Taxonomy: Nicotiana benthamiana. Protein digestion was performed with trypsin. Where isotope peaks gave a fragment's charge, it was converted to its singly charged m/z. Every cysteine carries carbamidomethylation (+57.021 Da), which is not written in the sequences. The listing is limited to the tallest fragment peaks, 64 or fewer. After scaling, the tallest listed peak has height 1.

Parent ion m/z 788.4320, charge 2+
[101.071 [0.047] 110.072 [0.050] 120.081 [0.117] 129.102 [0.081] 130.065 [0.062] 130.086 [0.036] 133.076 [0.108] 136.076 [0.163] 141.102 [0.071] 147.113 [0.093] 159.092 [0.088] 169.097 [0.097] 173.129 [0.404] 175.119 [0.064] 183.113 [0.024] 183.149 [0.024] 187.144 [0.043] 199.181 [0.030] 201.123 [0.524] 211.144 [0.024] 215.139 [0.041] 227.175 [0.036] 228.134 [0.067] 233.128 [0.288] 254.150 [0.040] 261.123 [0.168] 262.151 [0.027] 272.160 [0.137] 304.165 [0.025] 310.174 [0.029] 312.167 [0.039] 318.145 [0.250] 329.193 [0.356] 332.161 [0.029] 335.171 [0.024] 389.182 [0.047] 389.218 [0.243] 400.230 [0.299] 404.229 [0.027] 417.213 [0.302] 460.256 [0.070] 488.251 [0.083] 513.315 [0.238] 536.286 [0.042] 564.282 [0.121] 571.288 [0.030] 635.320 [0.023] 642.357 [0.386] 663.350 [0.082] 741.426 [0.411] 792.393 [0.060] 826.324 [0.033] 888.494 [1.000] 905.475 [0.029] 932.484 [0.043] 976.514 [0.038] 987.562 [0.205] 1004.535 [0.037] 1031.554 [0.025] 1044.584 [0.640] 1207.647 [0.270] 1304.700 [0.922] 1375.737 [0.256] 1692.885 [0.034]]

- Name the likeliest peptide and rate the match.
  1) SIAPYGVFVEIAPGR	confident, 99%

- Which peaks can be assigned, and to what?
  * 888.494 = y8
* 1304.700 = y12
* 1044.584 = y10
* 201.123 = b2
* 741.426 = y7
* 173.129 = a2
* 642.357 = y6
* 329.193 = y3
* 417.213 = int PYGV
* 400.230 = y4
* 233.128 = int PY-CO
* 1207.647 = y11
* 1375.737 = y13
* 318.145 = int PYG
* 513.315 = y5
* 987.562 = y9
* 261.123 = int PY
* 136.076 = Imm-Y
* 272.160 = b3
* 564.282 = int PYGVF
* 120.081 = Imm-F
* 169.097 = int AP
* 663.350 = int PYGVFV
* 141.102 = int AP-CO
* 175.119 = y1
* 389.182 = int APYG
* 254.150 = b3-H2O
* 312.167 = y3-NH3
* 571.288 = b6-H2O
* 332.161 = int APY
* 304.165 = int GVF
* 183.113 = b2-H2O

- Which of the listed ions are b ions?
  b2 and b3.

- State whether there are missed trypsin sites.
  The peptide contains none.

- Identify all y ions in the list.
  y1, y3, y4, y5, y6, y7, y8, y9, y10, y11, y12 and y13.